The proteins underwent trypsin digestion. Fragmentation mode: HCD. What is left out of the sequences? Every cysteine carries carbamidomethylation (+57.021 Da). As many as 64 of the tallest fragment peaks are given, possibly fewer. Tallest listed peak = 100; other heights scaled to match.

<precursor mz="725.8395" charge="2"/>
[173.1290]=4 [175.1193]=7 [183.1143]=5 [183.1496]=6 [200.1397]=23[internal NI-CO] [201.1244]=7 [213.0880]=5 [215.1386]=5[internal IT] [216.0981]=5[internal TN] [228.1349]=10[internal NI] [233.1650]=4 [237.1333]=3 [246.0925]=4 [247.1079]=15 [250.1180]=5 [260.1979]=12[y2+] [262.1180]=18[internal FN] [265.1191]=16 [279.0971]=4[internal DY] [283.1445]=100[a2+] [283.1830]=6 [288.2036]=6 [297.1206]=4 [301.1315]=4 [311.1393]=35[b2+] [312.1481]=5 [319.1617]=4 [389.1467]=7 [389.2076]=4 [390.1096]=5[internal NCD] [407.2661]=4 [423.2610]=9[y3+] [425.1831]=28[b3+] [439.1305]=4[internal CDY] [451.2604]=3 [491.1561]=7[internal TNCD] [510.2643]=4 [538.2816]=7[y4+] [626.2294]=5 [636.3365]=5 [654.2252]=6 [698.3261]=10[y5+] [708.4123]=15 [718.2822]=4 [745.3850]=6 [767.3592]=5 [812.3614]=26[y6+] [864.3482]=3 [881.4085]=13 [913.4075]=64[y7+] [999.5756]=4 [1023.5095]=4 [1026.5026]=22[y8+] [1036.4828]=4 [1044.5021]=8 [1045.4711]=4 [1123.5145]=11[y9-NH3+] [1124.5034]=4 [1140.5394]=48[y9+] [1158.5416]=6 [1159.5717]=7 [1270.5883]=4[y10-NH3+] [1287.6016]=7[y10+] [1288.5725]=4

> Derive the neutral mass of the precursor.
The value is 1449.664 Da, the product of (m/z − 1.00728) and 2.

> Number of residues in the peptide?
The peptide is 11 residues long.

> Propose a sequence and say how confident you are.
1. YFNITNCDYIK (very strong, 99%)